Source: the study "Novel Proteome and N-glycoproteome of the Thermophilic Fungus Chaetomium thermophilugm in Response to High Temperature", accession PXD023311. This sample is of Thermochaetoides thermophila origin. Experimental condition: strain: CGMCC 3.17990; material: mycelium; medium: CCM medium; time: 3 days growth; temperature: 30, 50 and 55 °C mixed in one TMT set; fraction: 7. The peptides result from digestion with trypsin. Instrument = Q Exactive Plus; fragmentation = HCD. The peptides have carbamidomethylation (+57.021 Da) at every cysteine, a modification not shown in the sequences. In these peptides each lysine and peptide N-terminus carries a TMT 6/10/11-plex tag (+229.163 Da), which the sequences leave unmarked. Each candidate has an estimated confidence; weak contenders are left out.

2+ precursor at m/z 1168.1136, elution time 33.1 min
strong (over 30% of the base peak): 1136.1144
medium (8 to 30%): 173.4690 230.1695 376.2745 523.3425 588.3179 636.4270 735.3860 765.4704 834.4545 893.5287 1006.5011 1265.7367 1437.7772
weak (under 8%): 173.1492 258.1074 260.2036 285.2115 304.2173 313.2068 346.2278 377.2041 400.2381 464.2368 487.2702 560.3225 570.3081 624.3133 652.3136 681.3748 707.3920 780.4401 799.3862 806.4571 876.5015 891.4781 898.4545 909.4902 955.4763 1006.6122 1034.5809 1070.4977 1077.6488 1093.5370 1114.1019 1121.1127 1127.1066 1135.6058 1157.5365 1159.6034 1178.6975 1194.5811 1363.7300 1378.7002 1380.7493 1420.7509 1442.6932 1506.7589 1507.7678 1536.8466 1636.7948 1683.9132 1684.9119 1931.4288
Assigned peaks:
376.2745	y1
523.3425	y2
636.4270	y3
765.4704	y4
893.5287	y5
1006.6122	y6
1077.6488	y7
1178.6975	y8
1265.7367	y9
1380.7493	y10
1437.7772	y11
1536.8466	y12
1683.9132	y13
377.2041	b1
464.2368	b2
652.3136	b4
799.3862	b5
898.4545	b6
955.4763	b7
1070.4977	b8
1157.5365	b9
1442.6932	b12
876.5015	y5-17
1363.7300	y10-17
1420.7509	y11-17
400.2381	b2-64
487.2702	b3-64
588.3179	b4-64
735.3860	b5-64
834.4545	b6-64
891.4781	b7-64
1006.5011	b8-64
1093.5370	b9-64
1194.5811	b10-64
1378.7002	b12-64
1506.7589	b13-64
1136.1144	precursor-64^2
1159.6034	precursor-17^2
230.1695	cleaved tag
1507.7678	b13-64+i
1684.9119	y13+i
Peptide matches: {"M(ox)SSTFVGN(deam)STAIQELFK": "99%"}
Formula: C98[13C]8H169N21[15N]2O33S; Monoisotopic mass: 2334.2183 Da; Error: -2.4 ppm; Intensity explained: 86%; Source protein: Tubulin beta chain (CTHT_0041050, G0SA54); Position in protein: 363-379; Species: Chaetomium thermophilum; Observed mass: 2334.213 Da